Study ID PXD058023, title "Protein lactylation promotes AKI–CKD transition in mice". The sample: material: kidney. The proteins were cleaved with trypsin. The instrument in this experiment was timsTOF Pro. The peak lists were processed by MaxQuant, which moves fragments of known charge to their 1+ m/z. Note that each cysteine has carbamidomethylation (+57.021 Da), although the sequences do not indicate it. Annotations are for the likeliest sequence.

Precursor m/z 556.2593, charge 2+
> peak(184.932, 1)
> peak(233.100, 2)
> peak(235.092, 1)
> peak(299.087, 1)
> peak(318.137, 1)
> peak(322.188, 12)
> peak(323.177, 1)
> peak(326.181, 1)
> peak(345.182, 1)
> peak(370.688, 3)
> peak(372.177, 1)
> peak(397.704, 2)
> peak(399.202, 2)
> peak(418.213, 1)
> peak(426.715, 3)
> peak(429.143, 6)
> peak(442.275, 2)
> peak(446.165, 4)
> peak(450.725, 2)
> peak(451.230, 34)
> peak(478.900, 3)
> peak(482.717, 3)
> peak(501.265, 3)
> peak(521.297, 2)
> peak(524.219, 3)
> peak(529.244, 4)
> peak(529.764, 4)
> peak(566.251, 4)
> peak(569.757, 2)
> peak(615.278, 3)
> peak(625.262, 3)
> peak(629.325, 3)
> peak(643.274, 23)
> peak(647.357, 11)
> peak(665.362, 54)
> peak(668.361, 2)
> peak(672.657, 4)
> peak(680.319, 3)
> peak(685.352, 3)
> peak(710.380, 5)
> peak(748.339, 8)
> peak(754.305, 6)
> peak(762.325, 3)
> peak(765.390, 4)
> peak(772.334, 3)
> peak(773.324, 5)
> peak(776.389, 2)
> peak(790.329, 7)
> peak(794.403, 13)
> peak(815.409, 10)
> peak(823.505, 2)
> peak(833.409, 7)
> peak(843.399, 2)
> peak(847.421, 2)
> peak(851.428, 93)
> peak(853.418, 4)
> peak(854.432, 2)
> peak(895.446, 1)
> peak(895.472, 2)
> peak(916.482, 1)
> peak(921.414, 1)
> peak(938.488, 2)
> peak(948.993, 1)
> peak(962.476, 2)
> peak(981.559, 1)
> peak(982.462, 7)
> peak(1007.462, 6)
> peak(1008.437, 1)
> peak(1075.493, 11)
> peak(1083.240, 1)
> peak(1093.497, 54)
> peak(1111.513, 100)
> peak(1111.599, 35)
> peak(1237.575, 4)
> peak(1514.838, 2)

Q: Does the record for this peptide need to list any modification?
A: Yes: hydroxyisobutyrylation on K5.

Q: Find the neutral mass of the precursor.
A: The calculation (m/z − 1.00728) × 2 returns 1110.504 Da.

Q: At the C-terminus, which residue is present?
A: The residue is arginine (R).

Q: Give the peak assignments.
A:
| m/z | ion |
|---|---|
| 322.188 | y2 +FR |
| 451.230 | y3 +E |
| 665.362 | y4 +K(+86.04) |
| 794.403 | y5 +E |
| 397.704 | y5++ |
| 851.428 | y6 +G |
| 982.462 | y7 +M |
| 790.329 | b6 |
| 647.357 | y4-H2O |
| 776.389 | y5-H2O |
| 833.409 | y6-H2O |
| 429.143 | b4-H2O |
| 643.274 | b5-H2O |
| 1111.513 | parent |

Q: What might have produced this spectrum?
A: EMGEK(+86.04)EFR (90%)

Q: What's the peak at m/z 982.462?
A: The signal at m/z 982.462 is annotated y7: the last 7 residues (MGEKEFR), charge 1+.

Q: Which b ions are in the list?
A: b6.